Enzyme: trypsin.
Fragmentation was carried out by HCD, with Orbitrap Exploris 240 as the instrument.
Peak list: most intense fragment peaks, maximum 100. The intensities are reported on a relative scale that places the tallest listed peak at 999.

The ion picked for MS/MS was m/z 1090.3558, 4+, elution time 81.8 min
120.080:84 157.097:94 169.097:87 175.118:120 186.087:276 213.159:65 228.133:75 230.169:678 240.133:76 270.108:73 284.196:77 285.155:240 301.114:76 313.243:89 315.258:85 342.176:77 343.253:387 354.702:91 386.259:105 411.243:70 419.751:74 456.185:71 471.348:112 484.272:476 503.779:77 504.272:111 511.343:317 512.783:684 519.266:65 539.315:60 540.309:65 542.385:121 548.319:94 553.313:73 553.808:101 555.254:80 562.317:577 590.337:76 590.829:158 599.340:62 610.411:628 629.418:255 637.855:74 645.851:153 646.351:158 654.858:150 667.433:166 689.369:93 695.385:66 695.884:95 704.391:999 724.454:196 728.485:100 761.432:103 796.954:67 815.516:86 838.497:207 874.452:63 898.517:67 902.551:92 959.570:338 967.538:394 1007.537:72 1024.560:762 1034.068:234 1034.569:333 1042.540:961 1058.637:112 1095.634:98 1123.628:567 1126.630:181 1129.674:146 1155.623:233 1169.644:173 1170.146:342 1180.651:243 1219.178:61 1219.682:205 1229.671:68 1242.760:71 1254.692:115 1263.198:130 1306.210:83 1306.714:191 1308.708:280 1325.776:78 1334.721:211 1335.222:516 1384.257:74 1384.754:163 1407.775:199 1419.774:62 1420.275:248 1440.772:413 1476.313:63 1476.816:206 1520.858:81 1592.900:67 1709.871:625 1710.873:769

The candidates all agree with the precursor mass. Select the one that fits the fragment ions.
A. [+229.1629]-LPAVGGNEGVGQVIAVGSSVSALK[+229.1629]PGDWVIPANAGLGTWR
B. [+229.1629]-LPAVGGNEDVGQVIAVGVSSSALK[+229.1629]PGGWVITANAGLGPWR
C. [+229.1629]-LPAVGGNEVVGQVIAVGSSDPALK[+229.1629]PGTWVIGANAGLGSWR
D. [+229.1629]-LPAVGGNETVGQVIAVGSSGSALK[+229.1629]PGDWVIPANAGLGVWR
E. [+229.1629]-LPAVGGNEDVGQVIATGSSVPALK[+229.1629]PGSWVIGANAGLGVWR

Answer: A
Matching the b and y ions to the spectrum gives 30 for A, 12 for B, 8 for C, 8 for D and 8 for E.

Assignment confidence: 99%
Assignments: y10 1042.540 | y16 isotope 1710.873 | b9 1024.560 | tag ion 230.169 | b4 610.411 | y16 1709.871 | b10 1123.628 | y24++ isotope 1335.222 | y13 1440.772 | b8 967.538 | b1 343.253 | y20++ isotope 1170.146 | y17++ isotope 1034.569 | b3 511.343 | b12 1308.708 | internal GQ 186.087 | internal SALK[+229.1629] 629.418 | b11 1180.651 | internal VGQ 285.155 | y17++ 1034.068 | y11 1155.623 | y24++ 1334.721 | b7 838.497 | y27++ isotope 1476.816 | b13 1407.775 | b6 724.454 | y23++ isotope 1306.714 | y20++ 1169.644 | b5 667.433 | y25++ isotope 1384.754 | internal ALK[+229.1629] 542.385 | y1 175.118 | y12 1254.692 | internal LK[+229.1629] 471.348 | a10 1095.634 | internal VG 157.097 | y6 689.369 | internal PA 169.097 | a1 315.258 | y23++ 1306.210 | b14 1520.858 | internal PGDWV 555.254 | internal VIA 284.196 | internal GVGQ 342.176 | internal GNE 301.114 | internal QV 228.133 | y25++ 1384.257 | internal PGD 270.108 | b9-NH3 1007.537 | internal PGDW 456.185 | y4 519.266 | internal VI 213.159 | y27++ 1476.313 | y8 874.452 | y26++ 1419.774 | y21++ 1219.178